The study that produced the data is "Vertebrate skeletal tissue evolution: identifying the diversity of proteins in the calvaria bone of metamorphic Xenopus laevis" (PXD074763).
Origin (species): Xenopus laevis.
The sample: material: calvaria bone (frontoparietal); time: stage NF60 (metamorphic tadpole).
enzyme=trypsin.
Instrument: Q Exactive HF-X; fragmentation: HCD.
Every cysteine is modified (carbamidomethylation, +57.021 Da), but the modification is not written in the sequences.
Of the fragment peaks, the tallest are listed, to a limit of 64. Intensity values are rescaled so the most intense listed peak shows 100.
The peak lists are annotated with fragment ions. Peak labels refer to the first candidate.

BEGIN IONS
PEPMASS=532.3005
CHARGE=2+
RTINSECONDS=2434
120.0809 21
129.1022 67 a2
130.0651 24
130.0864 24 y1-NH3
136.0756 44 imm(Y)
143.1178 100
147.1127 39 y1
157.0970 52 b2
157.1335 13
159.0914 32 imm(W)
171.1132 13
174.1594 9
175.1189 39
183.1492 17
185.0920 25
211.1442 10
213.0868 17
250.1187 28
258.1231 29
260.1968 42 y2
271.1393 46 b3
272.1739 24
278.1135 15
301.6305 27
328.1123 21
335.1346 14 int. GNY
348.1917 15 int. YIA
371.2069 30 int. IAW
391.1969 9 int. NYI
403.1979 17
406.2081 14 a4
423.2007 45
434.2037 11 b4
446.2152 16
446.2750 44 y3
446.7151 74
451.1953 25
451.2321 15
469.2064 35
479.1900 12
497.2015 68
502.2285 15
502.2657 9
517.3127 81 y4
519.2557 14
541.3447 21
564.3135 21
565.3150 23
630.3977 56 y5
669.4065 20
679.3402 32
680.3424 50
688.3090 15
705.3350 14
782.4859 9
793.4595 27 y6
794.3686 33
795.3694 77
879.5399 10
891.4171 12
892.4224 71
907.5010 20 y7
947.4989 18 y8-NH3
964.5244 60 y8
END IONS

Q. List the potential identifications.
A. VGNYIAWIK [almost certain]

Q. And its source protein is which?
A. Coagulation factor VII-like (LOC121393819, A0A1L8GAX6), residues 629 to 637.